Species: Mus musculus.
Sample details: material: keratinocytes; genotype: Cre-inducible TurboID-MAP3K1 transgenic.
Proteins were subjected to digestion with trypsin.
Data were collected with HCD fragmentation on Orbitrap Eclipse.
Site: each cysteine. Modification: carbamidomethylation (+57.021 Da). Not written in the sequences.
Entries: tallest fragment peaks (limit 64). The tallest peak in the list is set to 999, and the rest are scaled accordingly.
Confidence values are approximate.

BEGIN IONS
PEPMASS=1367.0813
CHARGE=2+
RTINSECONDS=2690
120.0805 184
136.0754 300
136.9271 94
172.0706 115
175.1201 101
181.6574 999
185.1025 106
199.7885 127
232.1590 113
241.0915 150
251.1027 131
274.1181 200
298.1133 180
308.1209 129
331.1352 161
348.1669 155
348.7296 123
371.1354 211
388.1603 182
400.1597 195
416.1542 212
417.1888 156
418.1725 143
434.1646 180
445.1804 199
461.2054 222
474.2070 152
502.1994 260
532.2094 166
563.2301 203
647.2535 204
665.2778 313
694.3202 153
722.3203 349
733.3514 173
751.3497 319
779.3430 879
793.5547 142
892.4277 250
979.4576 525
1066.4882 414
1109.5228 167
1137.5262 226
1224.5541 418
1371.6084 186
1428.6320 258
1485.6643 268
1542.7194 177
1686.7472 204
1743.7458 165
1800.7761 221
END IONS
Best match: GGGGSFGYSYGGGSGGGFSASSLGGGFGGGS[Formyl]R - 85%
PTMs: formylation on S31 | Chemical formula: C116H161N35O43 | Error: -0.3 ppm | Share of listed intensity explained: 56% | Bonds covered: 17 of 31 | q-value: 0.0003 | Protein match: Keratin, type I cytoskeletal 9 (KRT9, P35527)
Peak labels: 175.1201 y1 | 461.2054 y5 | 722.3203 y8 | 779.3430 y9 | 892.4277 y10 | 979.4576 y11 | 1066.4882 y12 | 1137.5262 y13 | 1224.5541 y14 | 1371.6084 y15 | 1428.6320 y16 | 1485.6643 y17 | 1542.7194 y18 | 1686.7472 y20 | 1743.7458 y21 | 1800.7761 y22 | 172.0706 b3 | 298.1133 b5-H2O | 445.1804 b6-H2O | 502.1994 b7-H2O | 665.2778 b8-H2O | 251.1027 internal-YS | 308.1209 internal-GYS | 120.0805 imm F | 136.0754 imm Y